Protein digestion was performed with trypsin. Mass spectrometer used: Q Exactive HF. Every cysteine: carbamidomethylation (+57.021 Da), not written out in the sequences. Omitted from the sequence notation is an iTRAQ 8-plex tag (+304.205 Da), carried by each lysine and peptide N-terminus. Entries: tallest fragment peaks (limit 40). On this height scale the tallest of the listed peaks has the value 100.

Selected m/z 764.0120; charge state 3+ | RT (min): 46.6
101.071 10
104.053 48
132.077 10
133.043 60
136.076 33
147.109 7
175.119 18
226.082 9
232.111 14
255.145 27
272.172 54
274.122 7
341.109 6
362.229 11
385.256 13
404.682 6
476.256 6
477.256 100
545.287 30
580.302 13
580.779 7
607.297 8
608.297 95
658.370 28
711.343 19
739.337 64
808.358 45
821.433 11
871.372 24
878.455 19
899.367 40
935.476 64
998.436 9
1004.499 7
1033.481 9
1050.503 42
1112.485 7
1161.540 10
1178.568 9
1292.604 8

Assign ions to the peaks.
Q immonium = 101.071; M immonium = 104.053; C(cam) immonium = 133.043; Y immonium = 136.076; y(1) = 175.119; y(2)-NH3 = 255.145; y(2) = 272.172; internal LC = 274.122; b(1) = 362.229; y(3) = 385.256; b(2) = 477.256; y(4) = 545.287; a(3) = 580.302; b(3) = 608.297; y(5) = 658.370; a(4) = 711.343; b(4) = 739.337; y(6) = 821.433; a(5) = 871.372; y(7) = 878.455; b(5) = 899.367; y(8) = 935.476; b(6) = 998.436; y(9)-NH3 = 1033.481; y(9) = 1050.503; b(7) = 1112.485; y(10)-NH3 = 1161.540; y(10) = 1178.568; y(11) = 1292.604

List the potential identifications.
GDMMCVNQN(+0.98)GGYLCIPR (confidence 0.99)

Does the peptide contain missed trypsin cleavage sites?
No missed cleavages.